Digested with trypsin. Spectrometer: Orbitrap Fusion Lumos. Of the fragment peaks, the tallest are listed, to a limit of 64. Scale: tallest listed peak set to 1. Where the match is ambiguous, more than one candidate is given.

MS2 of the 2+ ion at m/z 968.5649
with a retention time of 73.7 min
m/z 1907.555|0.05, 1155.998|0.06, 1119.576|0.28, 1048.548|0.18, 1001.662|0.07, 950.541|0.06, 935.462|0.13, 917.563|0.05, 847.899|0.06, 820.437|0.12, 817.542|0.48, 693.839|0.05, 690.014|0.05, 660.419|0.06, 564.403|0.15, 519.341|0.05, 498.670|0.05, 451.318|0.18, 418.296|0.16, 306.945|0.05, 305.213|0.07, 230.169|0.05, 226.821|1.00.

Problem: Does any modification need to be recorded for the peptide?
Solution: Yes. To report: a TMTpro tag on the N-terminus, deamidation on Q3 and a TMTpro tag on K13.

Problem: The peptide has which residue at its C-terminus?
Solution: The residue is lysine (K).

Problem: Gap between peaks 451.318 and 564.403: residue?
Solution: With a residue mass of 113.084, leucine or isoleucine (L/I) matches the gap of 113.085.

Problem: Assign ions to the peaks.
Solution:
* 451.318 = y1
* 564.403 = y2
* 817.542 = y5
* 1001.662 = y7
* 418.296 = b1
* 519.341 = b2
* 820.437 = b5
* 935.462 = b6
* 1048.548 = b7
* 1119.576 = b8
* 305.213 = intact tag

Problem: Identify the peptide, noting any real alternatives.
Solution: (+304.21)-ITQ(+0.98)GDDLAPGVLK(+304.21)
Confidence: fairly confident